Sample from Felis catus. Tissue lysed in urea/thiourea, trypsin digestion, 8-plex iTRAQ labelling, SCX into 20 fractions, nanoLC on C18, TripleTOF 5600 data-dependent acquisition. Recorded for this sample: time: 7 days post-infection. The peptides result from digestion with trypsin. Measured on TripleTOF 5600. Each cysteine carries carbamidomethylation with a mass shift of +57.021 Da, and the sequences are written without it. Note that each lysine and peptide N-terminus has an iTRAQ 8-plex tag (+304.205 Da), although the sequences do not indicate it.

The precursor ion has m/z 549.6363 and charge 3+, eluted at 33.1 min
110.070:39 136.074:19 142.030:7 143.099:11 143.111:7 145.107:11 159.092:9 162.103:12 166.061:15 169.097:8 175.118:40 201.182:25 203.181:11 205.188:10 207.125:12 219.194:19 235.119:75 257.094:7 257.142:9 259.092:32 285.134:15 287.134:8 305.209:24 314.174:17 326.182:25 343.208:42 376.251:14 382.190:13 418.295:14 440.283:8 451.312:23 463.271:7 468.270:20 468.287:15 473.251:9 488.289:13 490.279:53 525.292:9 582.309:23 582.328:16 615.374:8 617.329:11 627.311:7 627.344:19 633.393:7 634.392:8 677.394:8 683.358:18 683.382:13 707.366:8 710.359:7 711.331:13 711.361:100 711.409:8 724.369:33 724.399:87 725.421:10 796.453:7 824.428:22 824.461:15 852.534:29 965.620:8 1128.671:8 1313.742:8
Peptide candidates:
1) YGGELVPHFPAR 0.99
Mods: only the fixed ones
Elemental formula: C70[13C]7H115N20[15N]O19
Calculated monoisotopic mass: 1645.8883 Da
Mass error: -0.8 ppm
Share of listed intensity explained: 55%
Bonds covered: 10 of 11
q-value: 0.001
Protein's organism: Felis catus
Neutral mass: 1645.887 Da
Residues whose order the peaks leave open: P10-A11
Fragment assignments: 110.070 (Imm-H), 136.074 (Imm-Y), 169.097 (int(PA)), 175.118 (y1), 207.125 (int(PH-28)), 235.119 (int(PH)), 257.142 (int(HF-28)), 285.134 (int(HF)), 314.174 (y5(2+)), 326.182 (y3-17), 343.208 (y3), 382.190 (int(PHF)), 440.283 (a1), 468.270 (b1), 473.251 (y4-17), 490.279 (y4), 525.292 (b2), 582.328 (b3), 627.344 (y5), 707.366 (y6-17), 711.361 (b4), 724.399 (y6), 796.453 (a5), 824.461 (b5)